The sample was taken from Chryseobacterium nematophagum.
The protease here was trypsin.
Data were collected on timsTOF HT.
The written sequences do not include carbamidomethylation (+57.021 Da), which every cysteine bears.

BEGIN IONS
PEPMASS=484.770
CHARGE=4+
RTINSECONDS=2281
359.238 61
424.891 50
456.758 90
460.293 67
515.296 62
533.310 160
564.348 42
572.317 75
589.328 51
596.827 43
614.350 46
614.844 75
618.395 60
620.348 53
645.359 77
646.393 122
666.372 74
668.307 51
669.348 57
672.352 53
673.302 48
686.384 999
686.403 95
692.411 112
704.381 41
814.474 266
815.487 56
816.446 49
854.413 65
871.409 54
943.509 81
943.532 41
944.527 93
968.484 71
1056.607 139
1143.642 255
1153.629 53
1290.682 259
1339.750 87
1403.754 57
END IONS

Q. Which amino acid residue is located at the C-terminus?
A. Arginine, written R.

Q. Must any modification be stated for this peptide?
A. Yes, the peptide carries oxidation on M7.

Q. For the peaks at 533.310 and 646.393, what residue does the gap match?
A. The gap equals 113.083 and corresponds to leucine or isoleucine (L/I), which has a residue mass of 113.084.

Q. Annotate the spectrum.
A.
| m/z | ion |
|---|---|
| 359.238 | y3 +IAR |
| 460.293 | y4 +T |
| 589.328 | y5 +E |
| 686.384 | y6 +P |
| 814.474 | y7 +K |
| 943.509 | y8 +E |
| 1056.607 | y9 +L |
| 1143.642 | y10 +S |
| 572.317 | y10^2 |
| 1290.682 | y11 +M[Oxidation] |
| 1403.754 | y12 +I |
| 533.310 | b5 |
| 646.393 | b6 +I |
| 669.348 | y6-17 |
| 1339.750 | y12-64 |
| 515.296 | b5-18 |
| 618.395 | a6 |

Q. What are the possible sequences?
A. LKGSFIM[Oxidation]SLEKPETIAR
Certainty: very high

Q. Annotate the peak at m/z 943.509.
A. That peak, m/z 943.509, is y8: the last 8 residues (EKPETIAR), charge 1+.

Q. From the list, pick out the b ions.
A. b5 and b6.

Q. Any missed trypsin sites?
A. Count: 1. Location: after K2.

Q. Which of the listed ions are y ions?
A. y3, y4, y5, y6, y7, y8, y9, y10, y11 and y12.